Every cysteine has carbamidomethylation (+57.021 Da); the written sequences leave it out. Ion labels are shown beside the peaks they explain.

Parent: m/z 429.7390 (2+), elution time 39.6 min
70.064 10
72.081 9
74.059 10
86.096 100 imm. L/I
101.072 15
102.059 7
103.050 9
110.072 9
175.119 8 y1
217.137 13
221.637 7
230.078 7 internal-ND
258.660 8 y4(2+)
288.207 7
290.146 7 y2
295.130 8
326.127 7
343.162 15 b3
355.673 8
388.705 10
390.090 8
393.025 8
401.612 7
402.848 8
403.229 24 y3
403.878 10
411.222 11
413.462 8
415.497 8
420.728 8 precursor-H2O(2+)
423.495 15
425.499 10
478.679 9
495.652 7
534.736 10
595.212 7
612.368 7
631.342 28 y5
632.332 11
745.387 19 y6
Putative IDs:
1) LNDLLDR (prob. 99%)
PTMs: none
Formula: C36H63N11O13
Calculated monoisotopic mass: 857.4607 Da
Intensity explained: 45%
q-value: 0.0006
Protein match: ABC transporter substrate-binding protein (oppA, I3R5P9)
Location: 193-199
Observed mass: 857.463 Da
Stretches of unproven order: none

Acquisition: The sample derives from Haloferax mediterranei ATCC 33500. Sample conditions: strain: R-4 (ATCC 33500); material: membrane fraction (detergent micelles); genotype: wild type; treatment: anaerobic with 50 mM nitrate (denitrifying); time: 6 days anaerobic incubation; medium: 20% salt water with 0.5% yeast extract; extract: Triton X-100 solubilised membrane proteins; method: reversed-phase peptide LC, positive ESI QTOF, Auto MS/MS. Digested with trypsin. The method of fragmentation was CID.